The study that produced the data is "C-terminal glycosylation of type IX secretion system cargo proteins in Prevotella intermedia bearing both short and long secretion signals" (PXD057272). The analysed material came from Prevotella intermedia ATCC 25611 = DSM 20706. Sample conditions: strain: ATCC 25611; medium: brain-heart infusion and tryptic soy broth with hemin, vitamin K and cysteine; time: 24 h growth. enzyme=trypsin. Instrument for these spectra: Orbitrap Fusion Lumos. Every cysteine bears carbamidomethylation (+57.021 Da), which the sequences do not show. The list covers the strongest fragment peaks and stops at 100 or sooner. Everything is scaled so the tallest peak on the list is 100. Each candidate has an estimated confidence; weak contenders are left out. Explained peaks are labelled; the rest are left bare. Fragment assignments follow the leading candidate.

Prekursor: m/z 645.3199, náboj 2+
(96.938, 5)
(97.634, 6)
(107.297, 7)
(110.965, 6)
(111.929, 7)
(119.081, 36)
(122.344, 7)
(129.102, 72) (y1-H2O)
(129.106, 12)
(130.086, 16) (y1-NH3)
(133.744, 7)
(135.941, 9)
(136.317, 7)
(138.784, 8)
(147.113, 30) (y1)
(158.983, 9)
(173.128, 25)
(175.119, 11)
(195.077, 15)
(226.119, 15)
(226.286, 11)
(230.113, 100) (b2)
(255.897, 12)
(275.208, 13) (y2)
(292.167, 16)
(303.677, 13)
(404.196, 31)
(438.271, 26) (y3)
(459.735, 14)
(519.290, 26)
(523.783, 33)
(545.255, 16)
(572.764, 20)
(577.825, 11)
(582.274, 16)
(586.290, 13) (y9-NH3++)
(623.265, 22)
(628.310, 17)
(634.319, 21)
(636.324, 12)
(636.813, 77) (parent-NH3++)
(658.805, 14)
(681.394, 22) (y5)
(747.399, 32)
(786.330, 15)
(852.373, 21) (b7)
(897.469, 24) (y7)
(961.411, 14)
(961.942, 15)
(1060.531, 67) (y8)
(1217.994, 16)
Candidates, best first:
1) TQYTDKDYKK (0.99)
PTMs: none | Precursor error: -3.6 ppm | Intensity explained: 45% | Backbone bonds with an ion: 6 of 9 | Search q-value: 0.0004